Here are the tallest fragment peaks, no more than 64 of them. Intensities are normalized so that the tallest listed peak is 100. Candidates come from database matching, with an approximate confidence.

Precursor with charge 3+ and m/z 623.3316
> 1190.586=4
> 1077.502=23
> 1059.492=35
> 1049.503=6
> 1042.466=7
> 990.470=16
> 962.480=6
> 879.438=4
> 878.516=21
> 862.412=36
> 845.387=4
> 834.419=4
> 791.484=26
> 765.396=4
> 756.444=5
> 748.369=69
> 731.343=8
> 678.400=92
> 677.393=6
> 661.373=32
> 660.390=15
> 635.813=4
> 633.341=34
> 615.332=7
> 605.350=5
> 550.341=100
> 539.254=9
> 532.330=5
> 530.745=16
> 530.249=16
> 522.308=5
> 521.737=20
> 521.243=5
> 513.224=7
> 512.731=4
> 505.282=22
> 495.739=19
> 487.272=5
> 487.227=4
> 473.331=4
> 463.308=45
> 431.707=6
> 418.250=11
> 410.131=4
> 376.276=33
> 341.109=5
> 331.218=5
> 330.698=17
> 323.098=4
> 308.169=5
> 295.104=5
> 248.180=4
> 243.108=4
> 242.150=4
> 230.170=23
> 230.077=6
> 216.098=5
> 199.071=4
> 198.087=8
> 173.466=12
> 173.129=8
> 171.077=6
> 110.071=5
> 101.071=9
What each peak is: 376.276 -> y1 +K[TMT6plex], 463.308 -> y2 +S, 550.341 -> y3 +S, 678.400 -> y4 +Q, 791.484 -> y5 +I, 878.516 -> y6 +S, 331.218 -> b1 +[TMT6plex]-T, 418.250 -> b2 +S, 505.282 -> b3 +S, 633.341 -> b4 +Q, 748.369 -> b5 +D, 862.412 -> b6 +N, 990.470 -> b7 +Q, 1077.502 -> b8 +S, 1190.586 -> b9 +I, 532.330 -> y3-H2O, 660.390 -> y4-H2O, 661.373 -> y4-NH3, 330.698 -> y4-H2O²⁺, 487.272 -> b3-H2O, 615.332 -> b4-H2O, 731.343 -> b5-NH3, 845.387 -> b6-NH3, 1059.492 -> b8-H2O, 605.350 -> a4, 834.419 -> a6, 962.480 -> a7, 1049.503 -> a8, 198.087 -> SQ-H2O internal, 216.098 -> SQ internal, 230.077 -> DN internal, 242.150 -> IQ internal, 243.108 -> NQ internal, 101.071 -> imm Q, 230.170 -> tag ion
Suggested sequence: [TMT6plex]-TSSQDNQSIQSSK[TMT6plex]
Chance of being right: 0.99
PTMs: a TMT 6/10/11-plex tag on the N-terminus and a TMT 6/10/11-plex tag on K13; Calculated mass: 1866.9689 Da; Precursor error: +2.2 ppm; Share of listed intensity explained: 78%; Bonds covered: 12 of 12; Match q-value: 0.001; From protein: General negative regulator of transcription subunit (CTHT_0046170, G0S9K1); Order taken from the database: none

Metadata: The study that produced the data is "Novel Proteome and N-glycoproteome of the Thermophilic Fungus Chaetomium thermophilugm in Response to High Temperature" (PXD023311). The sample under study is from Thermochaetoides thermophila. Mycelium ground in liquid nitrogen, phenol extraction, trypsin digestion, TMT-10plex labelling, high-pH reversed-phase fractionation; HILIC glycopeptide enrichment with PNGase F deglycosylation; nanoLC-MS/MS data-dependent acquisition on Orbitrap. Experimental condition: strain: CGMCC 3.17990; material: mycelium; medium: CCM medium; time: 3 days growth; temperature: 30, 50 and 55 °C mixed in one TMT set; fraction: 1. The protease used was trypsin. Instrument: Q Exactive Plus, HCD.